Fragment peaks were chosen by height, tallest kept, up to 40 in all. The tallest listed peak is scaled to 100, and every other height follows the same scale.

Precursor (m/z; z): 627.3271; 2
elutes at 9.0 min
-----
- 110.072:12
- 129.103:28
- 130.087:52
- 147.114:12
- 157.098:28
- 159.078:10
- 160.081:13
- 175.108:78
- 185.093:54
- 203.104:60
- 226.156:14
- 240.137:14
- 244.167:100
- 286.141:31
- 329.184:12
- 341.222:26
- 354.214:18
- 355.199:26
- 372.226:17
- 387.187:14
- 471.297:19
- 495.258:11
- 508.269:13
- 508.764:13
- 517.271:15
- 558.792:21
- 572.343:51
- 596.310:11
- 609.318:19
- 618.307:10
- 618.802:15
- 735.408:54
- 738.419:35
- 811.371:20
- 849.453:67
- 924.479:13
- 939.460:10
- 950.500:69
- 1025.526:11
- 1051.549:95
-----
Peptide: TTTTNYTVQPK
Confidence: confident, 99%
PTMs: none; Precursor error: +7.7 ppm; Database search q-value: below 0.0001; Observed mass: 1252.640 Da; Order not fixed by the main ion series: none
Assigned peaks:
-----
- 110.072:12 = unassigned
- 129.103:28 = y1-H2O
- 130.087:52 = y1-NH3
- 147.114:12 = y1
- 157.098:28 = unassigned
- 159.078:10 = unassigned
- 160.081:13 = unassigned
- 175.108:78 = a2
- 185.093:54 = b2-H2O
- 203.104:60 = b2
- 226.156:14 = y2-H2O
- 240.137:14 = unassigned
- 244.167:100 = y2
- 286.141:31 = b3-H2O
- 329.184:12 = unassigned
- 341.222:26 = unassigned
- 354.214:18 = y3-H2O
- 355.199:26 = y3-NH3
- 372.226:17 = y3
- 387.187:14 = b4-H2O
- 471.297:19 = y4
- 495.258:11 = unassigned
- 508.269:13 = unassigned
- 508.764:13 = unassigned
- 517.271:15 = y9-H2O(2+)
- 558.792:21 = unassigned
- 572.343:51 = y5
- 596.310:11 = unassigned
- 609.318:19 = unassigned
- 618.307:10 = unassigned
- 618.802:15 = unassigned
- 735.408:54 = y6
- 738.419:35 = unassigned
- 811.371:20 = unassigned
- 849.453:67 = y7
- 924.479:13 = unassigned
- 939.460:10 = unassigned
- 950.500:69 = y8
- 1025.526:11 = unassigned
- 1051.549:95 = y9
-----
Another precursor seems to contribute: AGVTGEPASAAPPK (2+), giving b4 = 329.184 | y3 = 341.222 | y8 = 738.419 | y10 = 924.479 | y11 = 1025.526

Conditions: The sample is from Acididesulfobacillus acetoxydans. Conditions of this sample: strain: DSM 29876; material: cells; medium: anoxic basal medium with glycerol and yeast extract; time: mid-exponential phase; treatment: nitrate as electron acceptor (20 mM nitrate). The peptides result from digestion with trypsin. Precursors were fragmented using HCD; instrument: Orbitrap Exploris 480.